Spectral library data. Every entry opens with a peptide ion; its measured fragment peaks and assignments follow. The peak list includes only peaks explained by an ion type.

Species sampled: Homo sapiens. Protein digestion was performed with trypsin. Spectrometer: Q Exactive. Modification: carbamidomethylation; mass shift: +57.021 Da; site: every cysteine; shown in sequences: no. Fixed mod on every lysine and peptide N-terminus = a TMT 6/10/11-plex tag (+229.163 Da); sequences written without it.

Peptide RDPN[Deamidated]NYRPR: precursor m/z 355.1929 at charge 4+
BEGIN PEAKS
    112.087: 328 [imm. R-NH3]
    136.075: 409 [imm. Y]
    157.108: 67 [y1-H2O]
    158.092: 361 [y1-NH3]
    175.119: 1000 [y1]
    193.639: 251 [b1²⁺]
    213.086: 77 [internal DP]
    230.170: 202 [cleaved tag]
    251.152: 431 [b2²⁺]
    254.161: 106 [y2-H2O]
    255.144: 229 [y2-NH3]
    272.171: 667 [y2]
    344.679: 134 [y5-NH3²⁺]
    353.192: 425 [y5²⁺]
    357.192: 252 [b4²⁺]
    386.271: 82 [b1]
    410.705: 222 [y6²⁺]
    411.245: 124 [y3-NH3]
    459.231: 114 [y7²⁺]
    484.271: 500 [b2-NH3]
    574.310: 151 [y4-NH3]
    688.353: 137 [y5-NH3]
    803.382: 75 [y6-NH3]
END PEAKS
Confidence: high

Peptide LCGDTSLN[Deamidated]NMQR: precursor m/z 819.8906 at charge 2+
BEGIN PEAKS
    112.086: 51 [imm. R-NH3]
    133.043: 29 [imm. C(cam)]
    158.092: 84 [y1-NH3]
    175.119: 376 [y1]
    230.077: 49 [internal N[Deamidated]N]
    230.170: 977 [cleaved tag]
    246.090: 32 [internal NM]
    260.106: 35 [internal MQ]
    286.151: 145 [y2-NH3]
    303.178: 64 [y2]
    315.259: 204 [a1]
    333.086: 60 [internal CGD]
    343.254: 255 [b1]
    374.150: 42 [internal NMQ]
    417.192: 44 [y3-NH3]
    434.219: 57 [y3]
    475.291: 69 [a2]
    503.285: 87 [b2]
    531.234: 211 [y4-NH3]
    548.260: 1000 [y4]
    560.307: 31 [b3]
    646.262: 79 [y5-NH3]
    663.288: 226 [y5]
    675.332: 344 [b4]
    748.388: 48 [a5]
    776.378: 139 [b5]
    835.416: 95 [a6]
    845.401: 100 [b6-H2O]
    863.411: 239 [b6]
    948.501: 44 [a7]
    958.483: 29 [b7-H2O]
    964.451: 123 [y8]
    976.497: 74 [b7]
    1091.524: 107 [b8]
    1205.566: 40 [b9]
    1296.531: 32 [y11]
END PEAKS
Confidence: high